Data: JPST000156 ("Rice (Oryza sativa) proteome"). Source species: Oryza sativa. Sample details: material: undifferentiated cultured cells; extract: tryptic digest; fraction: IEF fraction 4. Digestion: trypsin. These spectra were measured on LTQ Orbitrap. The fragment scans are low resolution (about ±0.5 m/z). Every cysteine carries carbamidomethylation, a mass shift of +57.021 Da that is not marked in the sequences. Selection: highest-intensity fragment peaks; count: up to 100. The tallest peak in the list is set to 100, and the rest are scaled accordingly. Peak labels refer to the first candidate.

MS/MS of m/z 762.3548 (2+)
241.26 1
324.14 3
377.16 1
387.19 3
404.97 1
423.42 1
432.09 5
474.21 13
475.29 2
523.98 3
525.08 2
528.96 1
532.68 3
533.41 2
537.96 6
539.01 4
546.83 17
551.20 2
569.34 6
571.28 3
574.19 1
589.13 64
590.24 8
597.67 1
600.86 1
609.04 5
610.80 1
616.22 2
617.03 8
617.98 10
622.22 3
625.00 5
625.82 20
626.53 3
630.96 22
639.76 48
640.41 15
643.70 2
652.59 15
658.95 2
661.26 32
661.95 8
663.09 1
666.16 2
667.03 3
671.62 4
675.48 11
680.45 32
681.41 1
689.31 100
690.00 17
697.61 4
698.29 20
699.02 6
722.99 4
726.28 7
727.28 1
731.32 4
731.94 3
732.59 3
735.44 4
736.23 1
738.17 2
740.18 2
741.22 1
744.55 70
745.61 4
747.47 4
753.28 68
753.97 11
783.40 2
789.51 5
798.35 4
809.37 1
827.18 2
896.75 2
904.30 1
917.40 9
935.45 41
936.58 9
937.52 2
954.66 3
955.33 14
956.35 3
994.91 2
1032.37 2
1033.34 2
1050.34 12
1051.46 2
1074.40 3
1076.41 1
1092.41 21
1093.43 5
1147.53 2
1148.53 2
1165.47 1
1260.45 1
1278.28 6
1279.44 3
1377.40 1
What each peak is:
432.09  y3 +WVK
569.34  y4 +H
798.35  y6 +TQ
935.45  y7 +H
1050.34  y8 +D
661.26  y10++ +RD
474.21  b4
589.13  b5 +D
726.28  b6 +H
955.33  b8 +TQ
1092.41  b9 +H
546.83  b9++
639.76  b10++ +W
689.31  b11++ +V
917.40  y7-H2O
1032.37  y8-H2O
1147.53  y9-H2O
571.28  b5-H2O
1074.40  b9-H2O
698.29  a6
753.28  precursor-H2O++
475.29  b4 isotope
590.24  b5 isotope
727.28  b6 isotope
936.58  y7 isotope
956.35  b8 isotope
1033.34  y8-H2O isotope
1051.46  y8 isotope
1093.43  b9 isotope
Peptide call: SDRDDHTQHWVK, 0.99
PTMs: none
Theoretical neutral mass: 1522.6913 Da
Share of listed intensity explained: 57%
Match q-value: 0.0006
Precursor neutral mass: 1522.695 Da